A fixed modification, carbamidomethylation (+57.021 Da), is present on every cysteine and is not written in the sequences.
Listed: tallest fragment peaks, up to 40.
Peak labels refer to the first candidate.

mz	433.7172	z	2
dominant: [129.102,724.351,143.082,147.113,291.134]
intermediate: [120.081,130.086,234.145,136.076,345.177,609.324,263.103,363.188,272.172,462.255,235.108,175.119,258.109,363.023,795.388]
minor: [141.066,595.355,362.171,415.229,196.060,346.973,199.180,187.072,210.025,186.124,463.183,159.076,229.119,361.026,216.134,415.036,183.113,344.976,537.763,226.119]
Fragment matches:
- immonium F, 120.081
- y1-H2O, 129.102
- y1-NH3, 130.086
- b2, 143.082
- y1, 147.113
- int AD-CO, 159.076
- int AD, 187.072
- y2-H2O, 216.134
- int VE, 229.119
- y2, 234.145
- int DF-CO, 235.108
- b3, 258.109
- int DF, 263.103
- y3-H2O, 345.177
- int DFV, 362.171
- y3, 363.188
- y4, 462.255
- y5, 609.324
- y6, 724.351
- y7, 795.388
Candidates:
  AADFVESK	99%
Mods: none; Molecular formula: C38H59N9O14; Monoisotopic mass: 865.4181 Da; Error: +2.0 ppm; Matched intensity: 69%; Bond coverage: 7 of 7; Protein: Albumin (ALB, P02768); Position in protein: 330-337; Observed mass: 865.420 Da; Peptide ends: one end was not made by the enzyme

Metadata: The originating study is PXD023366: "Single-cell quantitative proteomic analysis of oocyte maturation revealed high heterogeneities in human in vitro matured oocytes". This one is from Homo sapiens. Recorded for this sample: material: oocyte (single cell); time: metaphase II; treatment: in vivo maturation. Proteins were cut into peptides with trypsin. Measured on Q Exactive HF (HCD).